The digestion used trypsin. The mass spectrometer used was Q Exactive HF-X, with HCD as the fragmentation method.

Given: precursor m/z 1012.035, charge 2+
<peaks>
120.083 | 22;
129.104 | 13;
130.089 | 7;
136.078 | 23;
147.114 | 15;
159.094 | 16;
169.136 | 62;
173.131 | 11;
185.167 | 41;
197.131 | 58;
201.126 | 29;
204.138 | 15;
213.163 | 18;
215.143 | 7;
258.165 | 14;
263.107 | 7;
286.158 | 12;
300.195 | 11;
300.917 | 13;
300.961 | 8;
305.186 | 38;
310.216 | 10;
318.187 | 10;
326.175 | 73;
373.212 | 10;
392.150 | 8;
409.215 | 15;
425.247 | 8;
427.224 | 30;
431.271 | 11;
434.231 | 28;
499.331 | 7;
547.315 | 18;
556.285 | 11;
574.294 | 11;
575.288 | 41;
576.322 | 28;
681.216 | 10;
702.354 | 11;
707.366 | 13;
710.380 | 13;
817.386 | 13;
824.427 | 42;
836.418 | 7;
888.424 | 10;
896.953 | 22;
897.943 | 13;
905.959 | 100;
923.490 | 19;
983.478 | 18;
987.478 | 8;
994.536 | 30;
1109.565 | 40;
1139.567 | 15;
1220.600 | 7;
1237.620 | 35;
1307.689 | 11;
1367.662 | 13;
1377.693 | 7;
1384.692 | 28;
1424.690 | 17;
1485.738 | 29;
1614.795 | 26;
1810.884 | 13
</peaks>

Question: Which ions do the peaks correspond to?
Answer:
F immonium 120.083
y1-H2O+ 129.104
y1-NH3+ 130.089
Y immonium 136.078
y1+ 147.114
int(PV-CO) 169.136
a2+ 185.167
int(PV) 197.131
y2+ 204.138
b2+ 213.163
y3+ 305.186
b3+ 310.216
int(PVE) 326.175
int(PVET) 427.224
y4+ 434.231
y5+ 547.315
int(PVETF) 574.294
int(PVETFQ) 702.354
y6+ 710.380
y7+ 824.427
y16-H2O++ 896.953
y16++ 905.959
y8+ 923.490
y9+ 994.536
y10+ 1109.565
y11-NH3+ 1220.600
y11+ 1237.620
y12-NH3+ 1367.662
y12+ 1384.692
y13+ 1485.738
y14+ 1614.795
y16+ 1810.884

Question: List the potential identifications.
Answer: VIPVETFQDAVNYLETGK
Confidence in the match: confident
Also possible: none

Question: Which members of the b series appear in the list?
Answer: b2 and b3.

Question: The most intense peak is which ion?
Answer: m/z 905.959 represents y16++, namely the last 16 residues (PVETFQDAVNYLETGK), charge 2+.

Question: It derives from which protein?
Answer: PDZ domain-containing protein (KII88_06880, A0AB35G0W8, Leuconostoc gelidum), residues 337 to 354 (not unique: other genes encoding it, 1).

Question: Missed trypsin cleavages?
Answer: Missed sites: 0.